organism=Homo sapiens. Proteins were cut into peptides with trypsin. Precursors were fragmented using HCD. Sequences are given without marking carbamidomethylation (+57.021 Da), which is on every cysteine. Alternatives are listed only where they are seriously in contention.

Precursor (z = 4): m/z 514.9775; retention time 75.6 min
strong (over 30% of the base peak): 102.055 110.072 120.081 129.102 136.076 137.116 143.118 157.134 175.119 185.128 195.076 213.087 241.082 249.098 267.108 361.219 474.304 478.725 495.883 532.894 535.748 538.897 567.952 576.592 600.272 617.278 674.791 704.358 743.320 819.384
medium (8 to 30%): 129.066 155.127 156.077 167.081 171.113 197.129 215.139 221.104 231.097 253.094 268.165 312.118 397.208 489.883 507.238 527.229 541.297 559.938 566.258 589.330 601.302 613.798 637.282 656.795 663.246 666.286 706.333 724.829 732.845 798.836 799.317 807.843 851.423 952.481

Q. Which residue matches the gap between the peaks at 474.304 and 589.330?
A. The two peaks differ by 115.026; this matches aspartate (D), residue mass 115.027.

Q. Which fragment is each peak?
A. a1 102.055 | imm(H) 110.072 | imm(Y) 136.076 | AI-CO internal 157.134 | y1 175.119 | AI internal 185.128 | a2 231.097 | b2-H2O 241.082 | EH-H2O internal 249.098 | HN(deam) internal 253.094 | EH internal 267.108 | b3-H2O 312.118 | y3 361.219 | y4 474.304 | y8^2+ 478.725 | y13^3+ 495.883 | y9^2+ 507.238 | y10-NH3^2+ 527.229 | y10^2+ 535.748 | y14^3+ 538.897 | y15^3+ 576.592 | y5 589.330 | y16^3+ 600.272 | y11^2+ 617.278 | y12^2+ 674.791 | y6 704.358 | y13^2+ 743.320 | y14-H2O^2+ 798.836 | y14^2+ 807.843 | y7 819.384

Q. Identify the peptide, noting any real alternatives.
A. EEAIEHN(deam)YGGHDDDLSVR
Est. probability: 99%

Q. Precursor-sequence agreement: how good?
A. The error is +1.9 ppm relative to the theoretical m/z of 514.9765.

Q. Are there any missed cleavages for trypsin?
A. None present.

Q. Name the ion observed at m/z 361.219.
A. Identity of m/z 361.219: y3 - the last 3 residues (SVR), charge 1+.

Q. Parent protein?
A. Ubiquitin carboxyl-terminal hydrolase 7 (USP7, Q93009), residues 491 to 508.